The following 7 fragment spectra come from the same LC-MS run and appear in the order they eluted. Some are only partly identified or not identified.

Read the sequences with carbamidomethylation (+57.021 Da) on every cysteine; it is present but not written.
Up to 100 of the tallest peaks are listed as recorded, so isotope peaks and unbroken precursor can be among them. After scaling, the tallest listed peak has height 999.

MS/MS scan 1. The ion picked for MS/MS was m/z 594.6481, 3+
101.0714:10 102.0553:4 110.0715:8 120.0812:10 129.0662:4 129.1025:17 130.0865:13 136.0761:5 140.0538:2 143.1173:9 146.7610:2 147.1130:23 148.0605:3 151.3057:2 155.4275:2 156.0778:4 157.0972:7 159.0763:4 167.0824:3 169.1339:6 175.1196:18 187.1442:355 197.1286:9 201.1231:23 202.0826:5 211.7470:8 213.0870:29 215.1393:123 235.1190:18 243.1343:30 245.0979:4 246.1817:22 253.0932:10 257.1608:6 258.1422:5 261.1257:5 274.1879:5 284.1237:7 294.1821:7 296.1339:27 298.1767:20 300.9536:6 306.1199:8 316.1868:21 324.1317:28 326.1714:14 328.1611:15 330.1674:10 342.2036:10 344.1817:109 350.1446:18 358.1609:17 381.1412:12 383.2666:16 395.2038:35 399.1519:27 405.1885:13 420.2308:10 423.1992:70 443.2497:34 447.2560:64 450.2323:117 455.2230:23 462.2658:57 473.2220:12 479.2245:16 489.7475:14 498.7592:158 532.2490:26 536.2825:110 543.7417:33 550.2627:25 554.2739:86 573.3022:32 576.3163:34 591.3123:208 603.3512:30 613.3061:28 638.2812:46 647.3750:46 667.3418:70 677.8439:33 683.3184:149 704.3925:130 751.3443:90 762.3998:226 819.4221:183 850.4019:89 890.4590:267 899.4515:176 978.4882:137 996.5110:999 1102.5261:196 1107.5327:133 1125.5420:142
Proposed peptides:
  TITLEVEPHDSISNVK, probability 0.99
Matched intensity: 51%; Protein match: Ubiquitin-like domain-containing protein (PPAR00522_LOCUS5464, A0A7S0UQE0); Measured neutral mass: 1780.922 Da
Explained peaks: 147.1130 = y1, 246.1817 = y2, 447.2560 = y4, 647.3750 = y6, 762.3998 = y7, 899.4515 = y8, 450.2323 = y8^2, 996.5110 = y9, 498.7592 = y9^2, 215.1393 = b2, 316.1868 = b3, 129.1025 = y1-18, 130.0865 = y1-17, 554.2739 = y10-18^2, 197.1286 = b2-18, 298.1767 = b3-18, 187.1442 = a2, 201.1231 = internal SI, 202.0826 = internal SN, 235.1190 = internal PH, 243.1343 = internal LE, 253.0932 = internal HD, 326.1714 = internal VEP, 342.2036 = internal LEV, 344.1817 = internal TLE, 350.1446 = internal PHD, 358.1609 = internal EVE, 443.2497 = internal TLEV, 550.2627 = internal PHDSI, 102.0553 = imm E, 110.0715 = imm H

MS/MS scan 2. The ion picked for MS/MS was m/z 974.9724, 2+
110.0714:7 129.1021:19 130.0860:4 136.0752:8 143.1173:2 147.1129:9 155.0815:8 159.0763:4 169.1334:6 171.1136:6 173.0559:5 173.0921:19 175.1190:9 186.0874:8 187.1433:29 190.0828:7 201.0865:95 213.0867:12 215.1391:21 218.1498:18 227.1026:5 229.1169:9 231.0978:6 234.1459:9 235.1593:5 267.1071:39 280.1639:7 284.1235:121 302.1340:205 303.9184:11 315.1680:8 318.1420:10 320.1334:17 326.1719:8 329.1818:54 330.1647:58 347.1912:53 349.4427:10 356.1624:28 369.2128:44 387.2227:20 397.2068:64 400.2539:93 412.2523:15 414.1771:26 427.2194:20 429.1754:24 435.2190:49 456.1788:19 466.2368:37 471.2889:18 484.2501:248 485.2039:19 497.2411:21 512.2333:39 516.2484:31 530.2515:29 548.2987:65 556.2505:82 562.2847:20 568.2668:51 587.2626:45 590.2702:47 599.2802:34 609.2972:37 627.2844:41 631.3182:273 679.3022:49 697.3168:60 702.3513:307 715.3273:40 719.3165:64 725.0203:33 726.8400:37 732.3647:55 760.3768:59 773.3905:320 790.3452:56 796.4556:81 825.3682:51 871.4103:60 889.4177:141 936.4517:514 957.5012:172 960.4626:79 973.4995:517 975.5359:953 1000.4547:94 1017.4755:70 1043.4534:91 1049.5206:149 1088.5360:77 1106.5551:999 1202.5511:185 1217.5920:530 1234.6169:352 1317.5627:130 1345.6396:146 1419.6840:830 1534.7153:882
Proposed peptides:
  AETIDGQQGLYAAFHEAK, probability 0.99
Matched intensity: 64%; Measured neutral mass: 1947.930 Da
Explained peaks: 147.1129 = y1, 218.1498 = y2, 347.1912 = y3, 484.2501 = y4, 631.3182 = y5, 702.3513 = y6, 773.3905 = y7, 936.4517 = y8, 1049.5206 = y9, 1106.5551 = y10, 1234.6169 = y11, 1419.6840 = y13, 1534.7153 = y14, 201.0865 = b2, 302.1340 = b3, 530.2515 = b5, 587.2626 = b6, 715.3273 = b7, 129.1021 = y1-18, 130.0860 = y1-17, 329.1818 = y3-18, 330.1647 = y3-17, 466.2368 = y4-18, 1088.5360 = y10-18, 1217.5920 = y11-17, 609.2972 = y11-17^2, 1345.6396 = y12-17, 284.1235 = b3-18, 397.2068 = b4-18, 512.2333 = b5-18, 697.3168 = b7-18, 825.3682 = b8-18, 173.0921 = a2, 143.1173 = internal GL-28, 171.1136 = internal GL, 173.0559 = internal DG, 186.0874 = internal GQ, 187.1433 = internal TI-28, 213.0867 = internal ET-18, 215.1391 = internal TI, 229.1169 = internal ID, 231.0978 = internal ET, 267.1071 = internal HE, 414.1771 = internal FHE, 110.0714 = imm H, 136.0752 = imm Y

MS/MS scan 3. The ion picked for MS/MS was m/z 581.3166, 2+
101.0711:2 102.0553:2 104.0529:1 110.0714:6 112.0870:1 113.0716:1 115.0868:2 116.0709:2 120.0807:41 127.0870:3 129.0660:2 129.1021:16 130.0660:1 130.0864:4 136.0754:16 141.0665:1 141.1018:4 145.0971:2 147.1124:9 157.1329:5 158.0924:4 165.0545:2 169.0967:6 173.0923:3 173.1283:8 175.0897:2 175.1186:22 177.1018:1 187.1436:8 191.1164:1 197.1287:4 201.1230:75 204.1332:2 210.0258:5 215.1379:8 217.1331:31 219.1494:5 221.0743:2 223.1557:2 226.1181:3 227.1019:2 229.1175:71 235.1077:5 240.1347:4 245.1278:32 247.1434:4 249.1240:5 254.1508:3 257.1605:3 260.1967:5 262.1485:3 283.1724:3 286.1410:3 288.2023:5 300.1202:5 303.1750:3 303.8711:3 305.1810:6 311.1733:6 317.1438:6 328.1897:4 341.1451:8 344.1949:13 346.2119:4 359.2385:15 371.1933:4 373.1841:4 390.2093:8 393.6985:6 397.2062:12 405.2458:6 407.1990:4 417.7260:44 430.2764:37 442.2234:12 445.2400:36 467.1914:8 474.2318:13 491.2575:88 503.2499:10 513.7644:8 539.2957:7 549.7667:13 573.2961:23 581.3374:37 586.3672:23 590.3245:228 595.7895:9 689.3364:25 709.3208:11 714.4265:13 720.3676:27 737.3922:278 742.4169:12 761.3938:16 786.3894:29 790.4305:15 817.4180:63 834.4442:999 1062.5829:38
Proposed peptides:
  DLVPFVTQSR, probability 0.99
Matched intensity: 79%; Protein match: 3-hydroxyacyl-CoA dehydrogenase (PPAR00522_LOCUS4198, A0A7S0UTE4); Measured neutral mass: 1160.619 Da
Explained peaks: 175.1186 = y1, 262.1485 = y2, 390.2093 = y3, 491.2575 = y4, 590.3245 = y5, 737.3922 = y6, 834.4442 = y7, 417.7260 = y7^2, 229.1175 = b2, 328.1897 = b3, 158.0924 = y1-17, 373.1841 = y3-17, 474.2318 = y4-17, 573.2961 = y5-17, 720.3676 = y6-17, 817.4180 = y7-17, 201.1230 = a2, 197.1287 = internal VP, 217.1331 = internal PF-28, 219.1494 = internal FV-28, 245.1278 = internal PF, 247.1434 = internal FV, 317.1438 = internal TQS, 344.1949 = internal VPF, 445.2400 = internal PFVT, 101.0711 = imm Q, 112.0870 = imm R-17, 120.0807 = imm F

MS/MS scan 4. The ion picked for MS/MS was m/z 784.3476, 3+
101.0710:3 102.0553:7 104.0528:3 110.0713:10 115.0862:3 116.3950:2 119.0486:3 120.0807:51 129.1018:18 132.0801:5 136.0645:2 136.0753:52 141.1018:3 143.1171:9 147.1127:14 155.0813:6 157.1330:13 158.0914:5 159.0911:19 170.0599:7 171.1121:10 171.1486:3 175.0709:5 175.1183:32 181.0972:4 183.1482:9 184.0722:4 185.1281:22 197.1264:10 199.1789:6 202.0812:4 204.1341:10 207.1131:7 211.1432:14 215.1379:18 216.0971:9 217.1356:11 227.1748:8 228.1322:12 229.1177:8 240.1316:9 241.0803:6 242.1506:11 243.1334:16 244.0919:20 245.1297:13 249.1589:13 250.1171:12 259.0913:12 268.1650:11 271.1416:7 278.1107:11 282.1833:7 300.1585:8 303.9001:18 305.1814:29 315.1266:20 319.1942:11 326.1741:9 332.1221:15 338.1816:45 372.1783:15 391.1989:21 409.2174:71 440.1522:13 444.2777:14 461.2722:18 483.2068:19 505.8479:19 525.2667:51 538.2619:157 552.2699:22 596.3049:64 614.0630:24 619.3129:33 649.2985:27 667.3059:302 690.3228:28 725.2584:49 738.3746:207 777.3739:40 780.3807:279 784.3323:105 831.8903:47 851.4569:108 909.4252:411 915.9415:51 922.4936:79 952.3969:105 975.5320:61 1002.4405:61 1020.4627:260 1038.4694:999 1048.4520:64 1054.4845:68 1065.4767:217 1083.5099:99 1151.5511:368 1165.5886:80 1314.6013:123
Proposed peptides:
  DSFNDGTSVNYLEELEEAYR, probability 0.99
Matched intensity: 60%; Protein match: 2-oxoglutarate dehydrogenase, mitochondrial (PPAR00522_LOCUS21743, A0A7S0YTI5); Measured neutral mass: 2350.021 Da
Explained peaks: 175.1183 = y1, 338.1816 = y2, 409.2174 = y3, 538.2619 = y4, 667.3059 = y5, 780.3807 = y6, 909.4252 = y7, 1038.4694 = y8, 1151.5511 = y9, 1314.6013 = y10, 158.0914 = y1-17, 649.2985 = y5-18, 1020.4627 = y8-18, 332.1221 = b3-18, 175.0709 = a2, 215.1379 = internal LE-28, 241.0803 = internal EE-18, 243.1334 = internal LE, 250.1171 = internal NY-28, 259.0913 = internal EE, 278.1107 = internal NY, 391.1989 = internal NYL, 102.0553 = imm E, 120.0807 = imm F, 136.0753 = imm Y

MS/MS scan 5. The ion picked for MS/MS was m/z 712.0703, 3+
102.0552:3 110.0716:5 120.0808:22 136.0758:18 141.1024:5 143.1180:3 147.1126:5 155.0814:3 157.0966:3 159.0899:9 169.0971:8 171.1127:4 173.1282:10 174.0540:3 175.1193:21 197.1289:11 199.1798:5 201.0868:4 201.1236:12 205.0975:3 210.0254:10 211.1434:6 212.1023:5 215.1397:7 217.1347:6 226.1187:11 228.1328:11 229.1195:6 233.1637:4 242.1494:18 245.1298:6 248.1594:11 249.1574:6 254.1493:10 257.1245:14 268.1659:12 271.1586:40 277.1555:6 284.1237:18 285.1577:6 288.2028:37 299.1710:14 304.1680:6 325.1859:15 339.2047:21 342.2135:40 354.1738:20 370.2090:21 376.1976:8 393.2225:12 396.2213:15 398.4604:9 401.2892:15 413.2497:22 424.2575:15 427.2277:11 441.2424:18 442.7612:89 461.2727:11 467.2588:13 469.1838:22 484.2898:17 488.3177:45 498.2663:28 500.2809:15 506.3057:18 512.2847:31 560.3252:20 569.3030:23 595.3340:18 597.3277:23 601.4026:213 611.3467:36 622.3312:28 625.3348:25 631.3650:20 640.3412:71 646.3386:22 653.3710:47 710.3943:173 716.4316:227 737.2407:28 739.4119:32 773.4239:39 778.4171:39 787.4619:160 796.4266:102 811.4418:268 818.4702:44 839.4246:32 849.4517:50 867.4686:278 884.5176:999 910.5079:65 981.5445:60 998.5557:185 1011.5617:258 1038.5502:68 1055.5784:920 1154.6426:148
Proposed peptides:
  AGAGLAAGAVGALVGNPADLSLIR, probability 0.99
Matched intensity: 73%; Protein match: Uncharacterized protein (PPAR00522_LOCUS8147, A0A6U0UXS4); Measured neutral mass: 2133.189 Da
Explained peaks: 175.1193 = y1, 288.2028 = y2, 401.2892 = y3, 488.3177 = y4, 601.4026 = y5, 716.4316 = y6, 787.4619 = y7, 884.5176 = y8, 442.7612 = y8^2, 998.5557 = y9, 1055.5784 = y10, 1154.6426 = y11, 257.1245 = b4, 370.2090 = b5, 441.2424 = b6, 512.2847 = b7, 569.3030 = b8, 640.3412 = b9, 739.4119 = b10, 796.4266 = b11, 867.4686 = b12, 981.5445 = y9-17, 1038.5502 = y10-17, 622.3312 = b9-18, 778.4171 = b11-18, 849.4517 = b12-18, 342.2135 = a5, 413.2497 = a6, 484.2898 = a7, 141.1024 = internal PA-28, 143.1180 = internal GL-28, 157.0966 = internal VG, 169.0971 = internal PA, 171.1127 = internal GL, 173.1282 = internal LS-28, 201.1236 = internal LS, 212.1023 = internal NP, 228.1328 = internal GAV, 229.1195 = internal DL, 242.1494 = internal AGL, 284.1237 = internal PAD, 285.1577 = internal GAVG, 299.1710 = internal GAGL, 597.3277 = internal PADLSL

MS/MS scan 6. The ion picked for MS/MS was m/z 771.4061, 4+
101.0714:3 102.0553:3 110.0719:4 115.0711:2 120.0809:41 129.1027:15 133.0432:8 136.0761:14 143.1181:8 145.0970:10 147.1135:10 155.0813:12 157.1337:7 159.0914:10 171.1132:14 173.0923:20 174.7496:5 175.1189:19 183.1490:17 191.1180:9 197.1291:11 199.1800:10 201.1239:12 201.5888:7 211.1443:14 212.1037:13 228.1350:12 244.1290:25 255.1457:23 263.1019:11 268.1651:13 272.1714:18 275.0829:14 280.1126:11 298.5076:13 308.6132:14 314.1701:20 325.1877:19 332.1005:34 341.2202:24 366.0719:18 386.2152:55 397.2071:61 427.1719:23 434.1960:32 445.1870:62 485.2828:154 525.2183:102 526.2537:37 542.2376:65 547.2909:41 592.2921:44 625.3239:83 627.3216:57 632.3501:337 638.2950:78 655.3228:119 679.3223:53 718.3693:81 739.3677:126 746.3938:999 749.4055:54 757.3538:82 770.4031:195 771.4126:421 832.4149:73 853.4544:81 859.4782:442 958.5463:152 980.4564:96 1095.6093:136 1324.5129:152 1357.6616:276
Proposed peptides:
  LGCNPIPGIEEVNIFKDDIVINFVNPR, probability 0.90
Matched intensity: 54%; Protein match: Nascent polypeptide-associated complex subunit beta (PPAR00522_LOCUS12989, A0A6U0WIK2); Measured neutral mass: 3081.595 Da
Explained peaks: 175.1189 = y1, 272.1714 = y2, 386.2152 = y3, 485.2828 = y4, 632.3501 = y5, 746.3938 = y6, 859.4782 = y7, 958.5463 = y8, 171.1132 = b2, 445.1870 = b4, 542.2376 = b5, 655.3228 = b6, 255.1457 = y2-17, 427.1719 = b4-18, 638.2950 = b6-17, 143.1181 = a2, 155.0813 = internal PG, 183.1490 = internal PI-28, 211.1443 = internal PI, 212.1037 = internal NP, 228.1350 = internal NI, 244.1290 = internal KD, 268.1651 = internal IPG, 275.0829 = internal CN, 325.1877 = internal NPI, 332.1005 = internal GCN, 397.2071 = internal PGIE, 526.2537 = internal PGIEE, 102.0553 = imm E, 120.0809 = imm F, 133.0432 = imm C(cam)

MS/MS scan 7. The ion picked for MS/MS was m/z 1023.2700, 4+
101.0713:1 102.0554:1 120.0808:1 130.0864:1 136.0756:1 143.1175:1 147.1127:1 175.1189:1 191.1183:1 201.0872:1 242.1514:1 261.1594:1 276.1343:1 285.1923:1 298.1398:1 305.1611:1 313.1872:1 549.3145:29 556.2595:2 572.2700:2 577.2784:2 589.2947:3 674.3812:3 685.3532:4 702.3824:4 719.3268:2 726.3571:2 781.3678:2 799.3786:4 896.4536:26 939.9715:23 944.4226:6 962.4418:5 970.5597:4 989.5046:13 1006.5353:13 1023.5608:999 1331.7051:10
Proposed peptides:
  AFQTFGFYPESIEAVIGAALVSPAEYSAEELKEVEAVK, probability 0.60
Measured neutral mass: 4089.051 Da
Explained peaks: 147.1127 = y1, 1331.7051 = y12, 896.4536 = y16^2, 939.9715 = y17^2, 989.5046 = y18^2, 799.3786 = b7, 962.4418 = b8, 130.0864 = y1-17, 577.2784 = b5-18, 781.3678 = b7-18, 944.4226 = b8-18, 191.1183 = a2, 201.0872 = internal EA, 242.1514 = internal IGA, 276.1343 = internal FQ, 298.1398 = internal PAE, 313.1872 = internal IGAA, 556.2595 = internal PESIE, 101.0713 = imm Q, 102.0554 = imm E, 120.0808 = imm F, 136.0756 = imm Y

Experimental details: Material from Polytomella sp. SAG 198.80 was analysed. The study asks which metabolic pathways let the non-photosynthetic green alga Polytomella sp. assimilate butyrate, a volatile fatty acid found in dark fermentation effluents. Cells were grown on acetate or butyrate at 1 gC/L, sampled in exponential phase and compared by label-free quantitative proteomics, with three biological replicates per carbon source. Total cell proteins stacked in 12% SDS-PAGE, in-gel trypsin digestion; nanoLC-MS/MS on Ultimate 3000 RSLCnano with C18 column (80 min gradient) and Q Exactive HF; label-free MS1 quantification. The sample: strain: SAG 198.80; material: cells; medium: HBP medium with butyrate (1 gC/L); time: exponential growth phase. The digestion used trypsin. Acquired on Q Exactive HF.